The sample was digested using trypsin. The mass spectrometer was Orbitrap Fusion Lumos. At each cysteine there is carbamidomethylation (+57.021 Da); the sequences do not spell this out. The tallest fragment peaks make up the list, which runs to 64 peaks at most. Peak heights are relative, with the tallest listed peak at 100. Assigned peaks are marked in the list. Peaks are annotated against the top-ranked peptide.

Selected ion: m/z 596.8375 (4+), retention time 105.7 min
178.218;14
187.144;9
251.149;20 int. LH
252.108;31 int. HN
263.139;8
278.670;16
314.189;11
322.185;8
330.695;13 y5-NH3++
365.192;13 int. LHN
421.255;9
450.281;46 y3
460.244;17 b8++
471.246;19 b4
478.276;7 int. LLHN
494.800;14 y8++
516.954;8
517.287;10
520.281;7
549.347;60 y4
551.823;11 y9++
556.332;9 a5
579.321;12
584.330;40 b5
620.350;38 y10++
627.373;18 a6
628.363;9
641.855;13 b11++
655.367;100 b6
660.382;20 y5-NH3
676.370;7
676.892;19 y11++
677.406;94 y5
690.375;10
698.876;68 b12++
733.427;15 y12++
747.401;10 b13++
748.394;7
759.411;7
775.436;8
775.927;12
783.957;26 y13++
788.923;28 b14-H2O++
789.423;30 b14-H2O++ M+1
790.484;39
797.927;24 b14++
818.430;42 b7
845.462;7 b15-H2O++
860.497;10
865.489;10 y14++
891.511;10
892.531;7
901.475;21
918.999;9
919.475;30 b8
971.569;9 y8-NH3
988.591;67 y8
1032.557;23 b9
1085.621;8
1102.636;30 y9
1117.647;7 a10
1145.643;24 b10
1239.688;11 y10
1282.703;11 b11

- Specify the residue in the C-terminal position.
  Lysine, i.e. K.

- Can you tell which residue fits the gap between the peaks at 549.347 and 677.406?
  Observed difference: 128.059. Matching residue: glutamine (Q). Residue mass: 128.059.

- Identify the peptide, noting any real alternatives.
  ARWGLAYTLLHNPTLQVFRK [confident]